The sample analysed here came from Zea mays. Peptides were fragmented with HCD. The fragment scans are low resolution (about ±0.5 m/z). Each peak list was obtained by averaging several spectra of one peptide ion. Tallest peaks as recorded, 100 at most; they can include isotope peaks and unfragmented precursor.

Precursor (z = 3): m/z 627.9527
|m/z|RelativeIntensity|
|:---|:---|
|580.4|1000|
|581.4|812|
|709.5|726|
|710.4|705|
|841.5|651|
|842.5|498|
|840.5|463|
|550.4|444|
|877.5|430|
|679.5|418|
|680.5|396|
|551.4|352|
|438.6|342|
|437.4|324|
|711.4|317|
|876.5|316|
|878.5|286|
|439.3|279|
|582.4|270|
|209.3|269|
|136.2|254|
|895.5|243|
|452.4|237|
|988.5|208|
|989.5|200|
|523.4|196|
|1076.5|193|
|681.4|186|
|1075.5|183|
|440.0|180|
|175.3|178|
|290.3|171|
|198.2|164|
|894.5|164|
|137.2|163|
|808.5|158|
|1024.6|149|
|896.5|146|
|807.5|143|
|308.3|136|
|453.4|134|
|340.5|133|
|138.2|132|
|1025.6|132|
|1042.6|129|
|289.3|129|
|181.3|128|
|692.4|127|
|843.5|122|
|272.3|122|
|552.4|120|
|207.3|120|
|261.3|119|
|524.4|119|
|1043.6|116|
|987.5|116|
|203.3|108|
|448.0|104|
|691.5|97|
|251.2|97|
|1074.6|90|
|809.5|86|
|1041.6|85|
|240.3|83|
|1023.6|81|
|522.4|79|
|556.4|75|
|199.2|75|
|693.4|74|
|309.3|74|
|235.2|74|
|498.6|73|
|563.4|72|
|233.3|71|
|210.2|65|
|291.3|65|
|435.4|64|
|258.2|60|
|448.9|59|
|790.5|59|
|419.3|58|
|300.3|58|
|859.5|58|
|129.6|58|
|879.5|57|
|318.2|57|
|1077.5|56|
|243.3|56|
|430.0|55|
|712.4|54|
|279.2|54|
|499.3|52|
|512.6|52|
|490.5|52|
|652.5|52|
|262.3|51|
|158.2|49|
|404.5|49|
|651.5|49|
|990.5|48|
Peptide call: HAVELEQ(deam)SFMEGAYNR (good, 95%); or HAVELEQSFMEGAYN(deam)R (speculative, 5%)
Positional isomers that this scan does not fully resolve.
Modified residues: deamidation on Q7
Theoretical neutral mass: 1880.8363 Da
Intensity explained: 45%
Cleavages seen: 14 of 15
Assignments (best match): 136.2 = Y immonium | 158.2 = y1-NH3 | 175.3 = y1 | 181.3 = a2 | 209.3 = b2 | 272.3 = y2-NH3 | 289.3 = y2 | 290.3 = b3-H2O | 308.3 = b3 | 340.5 = b6++ | 419.3 = b4-H2O | 435.4 = y3-NH3 | 437.4 = b4 | 439.3 = b8-H2O++ | 452.4 = y3 | 523.4 = y4 | 550.4 = b5 | 563.4 = y5-NH3 | 580.4 = y5 | 679.5 = b6 | 691.5 = y6-H2O | 692.4 = y6-NH3 | 693.4 = y6-NH3 isotope | 709.5 = y6 | 790.5 = b7-H2O | 808.5 = b7 | 809.5 = b7 isotope | 840.5 = y7 | 877.5 = b8-H2O | 878.5 = b8-H2O isotope | 895.5 = b8 | 896.5 = b8 isotope | 987.5 = y8 | 1024.6 = b9-H2O | 1042.6 = b9 | 1074.6 = y9